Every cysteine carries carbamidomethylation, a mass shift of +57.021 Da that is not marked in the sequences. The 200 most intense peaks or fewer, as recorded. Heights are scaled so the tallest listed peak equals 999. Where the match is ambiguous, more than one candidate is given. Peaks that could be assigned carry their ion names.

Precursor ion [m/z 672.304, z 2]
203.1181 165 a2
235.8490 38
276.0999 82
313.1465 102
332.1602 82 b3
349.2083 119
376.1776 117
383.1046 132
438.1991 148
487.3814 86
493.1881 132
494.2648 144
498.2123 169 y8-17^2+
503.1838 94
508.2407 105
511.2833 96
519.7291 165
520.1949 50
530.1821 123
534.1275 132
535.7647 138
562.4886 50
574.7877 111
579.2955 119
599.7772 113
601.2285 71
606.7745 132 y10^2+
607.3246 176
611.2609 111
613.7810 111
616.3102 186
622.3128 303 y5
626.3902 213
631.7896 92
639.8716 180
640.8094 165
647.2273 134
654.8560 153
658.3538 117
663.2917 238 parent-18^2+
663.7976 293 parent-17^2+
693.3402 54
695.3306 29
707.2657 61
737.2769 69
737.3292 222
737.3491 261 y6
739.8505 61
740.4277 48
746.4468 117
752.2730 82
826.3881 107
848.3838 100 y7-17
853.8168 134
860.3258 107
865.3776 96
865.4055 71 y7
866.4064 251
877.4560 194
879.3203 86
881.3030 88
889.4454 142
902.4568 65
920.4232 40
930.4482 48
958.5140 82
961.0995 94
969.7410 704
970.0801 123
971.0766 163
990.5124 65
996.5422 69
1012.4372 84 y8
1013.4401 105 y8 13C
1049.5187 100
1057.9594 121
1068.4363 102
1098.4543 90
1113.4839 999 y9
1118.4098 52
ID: MVTM(+15.99)QDFEQAK - 99%
Molecular formula: C56H90N14O20S2

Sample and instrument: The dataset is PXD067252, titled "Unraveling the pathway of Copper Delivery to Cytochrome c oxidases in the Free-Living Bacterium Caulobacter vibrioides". Taxon: Caulobacter vibrioides NA1000. Experimental condition: strain: NA1000; material: whole cells. Enzymatic digestion was performed using trypsin. What were the spectra measured on? timsTOF Pro.